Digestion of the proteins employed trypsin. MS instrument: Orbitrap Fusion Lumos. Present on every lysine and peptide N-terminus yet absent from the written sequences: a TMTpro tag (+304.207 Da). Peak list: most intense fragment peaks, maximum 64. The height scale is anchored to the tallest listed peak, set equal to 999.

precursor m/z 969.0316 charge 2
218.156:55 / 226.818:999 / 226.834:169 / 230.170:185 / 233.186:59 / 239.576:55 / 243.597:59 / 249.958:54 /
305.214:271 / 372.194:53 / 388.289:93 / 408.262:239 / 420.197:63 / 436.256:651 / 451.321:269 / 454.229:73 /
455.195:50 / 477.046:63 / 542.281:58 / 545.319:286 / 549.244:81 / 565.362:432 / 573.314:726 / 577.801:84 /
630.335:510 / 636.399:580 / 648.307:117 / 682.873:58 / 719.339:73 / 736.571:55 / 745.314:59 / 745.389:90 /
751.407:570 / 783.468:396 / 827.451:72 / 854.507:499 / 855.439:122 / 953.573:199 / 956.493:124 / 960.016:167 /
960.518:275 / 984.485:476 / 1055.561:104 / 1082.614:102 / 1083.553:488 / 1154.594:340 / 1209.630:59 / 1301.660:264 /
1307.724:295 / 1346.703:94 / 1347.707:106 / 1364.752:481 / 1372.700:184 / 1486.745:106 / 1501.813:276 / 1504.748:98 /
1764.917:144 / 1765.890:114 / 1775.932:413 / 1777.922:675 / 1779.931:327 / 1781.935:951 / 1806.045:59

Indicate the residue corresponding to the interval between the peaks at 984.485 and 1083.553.
The spacing comes out at 99.068. That corresponds to valine (V), residue mass 99.068.

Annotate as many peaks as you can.
451.321 (y1), 565.362 (y2), 636.399 (y3), 783.468 (y4), 854.507 (y5), 953.573 (y6), 1082.614 (y7), 1307.724 (y9), 1364.752 (y10), 682.873 (y10++), 1501.813 (y11), 751.407 (y11++), 436.256 (b1), 573.314 (b2), 630.335 (b3), 855.439 (b5), 984.485 (b6), 1083.553 (b7), 542.281 (b7++), 1154.594 (b8), 577.801 (b8++), 1301.660 (b9), 1372.700 (b10), 1486.745 (b11), 1347.707 (y10-NH3), 408.262 (a1), 545.319 (a2), 827.451 (a5), 956.493 (a6), 1055.561 (a7), 960.016 (precursor-H2O++), 960.518 (precursor-NH3++), 420.197 (internal-HGPQ), 454.229 (internal-PQEV), 305.214 (cleaved tag)

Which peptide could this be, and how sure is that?
MHGPQEVAFANK
Certainty: 0.99

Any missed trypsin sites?
Zero missed sites.

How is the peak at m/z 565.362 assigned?
The ion y2 accounts for m/z 565.362: the last 2 residues (NK), charge 1+.